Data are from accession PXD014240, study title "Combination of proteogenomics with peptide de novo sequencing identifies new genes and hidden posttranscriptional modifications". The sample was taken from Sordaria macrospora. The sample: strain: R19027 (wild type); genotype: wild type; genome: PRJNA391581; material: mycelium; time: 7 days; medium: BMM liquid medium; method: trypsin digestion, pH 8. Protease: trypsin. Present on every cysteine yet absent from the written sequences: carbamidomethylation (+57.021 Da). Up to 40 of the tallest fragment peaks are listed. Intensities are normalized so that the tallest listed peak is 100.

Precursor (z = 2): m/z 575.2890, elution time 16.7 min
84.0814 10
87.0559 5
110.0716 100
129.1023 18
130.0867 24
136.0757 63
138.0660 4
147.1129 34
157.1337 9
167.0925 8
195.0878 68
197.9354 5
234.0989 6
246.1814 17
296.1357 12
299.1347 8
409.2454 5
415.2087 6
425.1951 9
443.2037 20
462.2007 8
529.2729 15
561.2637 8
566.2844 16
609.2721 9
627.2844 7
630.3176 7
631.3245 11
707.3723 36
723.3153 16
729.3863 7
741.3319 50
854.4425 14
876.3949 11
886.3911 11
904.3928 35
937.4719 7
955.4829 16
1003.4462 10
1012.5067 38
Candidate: HGTFPSNYVK (high)
Mods: none
Precursor mass error: +1.7 ppm
Intensity explained: 90%
Cleavages seen: 8 of 9
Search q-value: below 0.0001
Species: Sordaria macrospora
Measured neutral mass: 1148.563 Da
Order not fixed by the main ion series: P5-S6
Ions assigned:
mz,ion
84.0814,imm K-NH3
87.0559,imm N
110.0716,imm H
129.1023,y1-H2O
130.0867,y1-NH3
136.0757,imm Y
147.1129,y1
167.0925,a2
195.0878,b2
246.1814,y2
296.1357,b3
299.1347,internal PSN
409.2454,y3
415.2087,a4
425.1951,b4-H2O
443.2037,b4
462.2007,internal PSNY
561.2637,internal PSNYV
566.2844,prec-H2O++
609.2721,b6-H2O
627.2844,b6
707.3723,y6
723.3153,b7-H2O
741.3319,b7
854.4425,y7
876.3949,a8
886.3911,b8-H2O
904.3928,b8
937.4719,y8-H2O
955.4829,y8
1012.5067,y9